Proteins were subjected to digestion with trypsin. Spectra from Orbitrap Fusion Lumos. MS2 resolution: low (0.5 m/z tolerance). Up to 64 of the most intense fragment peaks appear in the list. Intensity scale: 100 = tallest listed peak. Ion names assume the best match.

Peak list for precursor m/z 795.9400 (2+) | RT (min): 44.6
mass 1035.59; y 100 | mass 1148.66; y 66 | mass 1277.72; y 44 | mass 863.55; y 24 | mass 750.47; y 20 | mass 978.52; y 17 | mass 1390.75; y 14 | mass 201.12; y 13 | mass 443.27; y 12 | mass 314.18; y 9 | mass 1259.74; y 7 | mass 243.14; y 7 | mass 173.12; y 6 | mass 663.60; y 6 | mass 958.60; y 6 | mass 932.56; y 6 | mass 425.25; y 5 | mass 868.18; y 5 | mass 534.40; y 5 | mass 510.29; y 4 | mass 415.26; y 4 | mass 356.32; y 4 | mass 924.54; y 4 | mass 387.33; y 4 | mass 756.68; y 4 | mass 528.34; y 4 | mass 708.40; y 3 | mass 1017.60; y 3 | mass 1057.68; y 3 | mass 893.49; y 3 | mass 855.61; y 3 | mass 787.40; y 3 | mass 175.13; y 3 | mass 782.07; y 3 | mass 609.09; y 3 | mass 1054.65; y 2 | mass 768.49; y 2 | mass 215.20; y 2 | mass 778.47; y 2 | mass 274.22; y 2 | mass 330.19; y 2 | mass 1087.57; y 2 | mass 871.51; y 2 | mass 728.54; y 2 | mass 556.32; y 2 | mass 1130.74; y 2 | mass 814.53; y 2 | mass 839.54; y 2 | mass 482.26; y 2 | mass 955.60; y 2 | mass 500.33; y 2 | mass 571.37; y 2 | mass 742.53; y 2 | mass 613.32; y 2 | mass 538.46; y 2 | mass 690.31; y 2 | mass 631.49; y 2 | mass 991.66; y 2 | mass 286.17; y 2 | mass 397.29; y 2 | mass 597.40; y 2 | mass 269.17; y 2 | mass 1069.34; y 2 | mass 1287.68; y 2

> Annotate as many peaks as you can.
{"175.13": "y1", "274.22": "y2", "387.33": "y3", "534.40": "y4", "750.47": "y6", "863.55": "y7", "978.52": "y8", "1035.59": "y9", "1148.66": "y10", "1277.72": "y11", "1390.75": "y12", "201.12": "b2", "314.18": "b3", "443.27": "b4", "556.32": "b5", "613.32": "b6", "728.54": "b7", "1057.68": "b10", "1017.60": "y9-H2O", "1130.74": "y10-H2O", "1259.74": "y11-H2O", "425.25": "b4-H2O", "538.46": "b5-H2O", "173.12": "a2", "286.17": "a3", "415.26": "a4", "528.34": "a5"}

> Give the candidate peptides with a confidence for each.
SLLELGDLSEFLVR (confidence 99%)